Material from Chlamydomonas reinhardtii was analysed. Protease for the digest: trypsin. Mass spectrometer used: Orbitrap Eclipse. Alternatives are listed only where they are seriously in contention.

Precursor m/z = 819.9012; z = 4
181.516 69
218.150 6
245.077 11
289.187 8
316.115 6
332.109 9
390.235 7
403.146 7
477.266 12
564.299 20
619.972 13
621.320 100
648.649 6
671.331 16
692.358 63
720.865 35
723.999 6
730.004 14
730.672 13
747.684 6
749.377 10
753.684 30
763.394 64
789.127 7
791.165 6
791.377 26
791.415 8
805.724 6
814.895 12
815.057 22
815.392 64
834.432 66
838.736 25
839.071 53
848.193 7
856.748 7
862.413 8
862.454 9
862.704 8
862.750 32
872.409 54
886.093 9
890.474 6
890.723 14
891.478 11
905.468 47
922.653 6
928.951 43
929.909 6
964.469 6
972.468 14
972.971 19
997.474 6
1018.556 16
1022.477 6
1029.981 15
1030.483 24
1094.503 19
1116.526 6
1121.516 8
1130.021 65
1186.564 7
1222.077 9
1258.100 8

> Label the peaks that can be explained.
218.150 = y2, 289.187 = y3, 390.235 = y4, 477.266 = y5, 564.299 = y6, 621.320 = y7, 692.358 = y8, 763.394 = y9, 834.432 = y10, 905.468 = y11, 1018.556 = y12, 671.331 = b15^2+, 720.865 = b16^2+, 749.377 = b17^2+, 814.895 = b18^2+, 872.409 = b19^2+, 928.951 = b20^2+, 972.468 = b21^2+, 648.649 = b21^3+, 1029.981 = b22^2+, 1094.503 = b23^2+, 730.004 = b23^3+, 1130.021 = b24^2+, 753.684 = b24^3+, 1186.564 = b25^2+, 791.377 = b25^3+, 1222.077 = b26^2+, 815.057 = b26^3+, 838.736 = b27^3+, 862.413 = b28^3+, 886.093 = b29^3+, 1121.516 = b24-NH3^2+, 815.392 = precursor-H2O^4+, 245.077 = internal-DE, 316.115 = internal-DEA, 332.109 = internal-SDE, 403.146 = internal-SDEA, 839.071 = b27^3+ isotope, 972.971 = b21^2+ isotope, 1030.483 = b22^2+ isotope

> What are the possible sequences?
KAAEAAAASGTHFGAVGMDISDEALAAAAGSSTAAK (99%)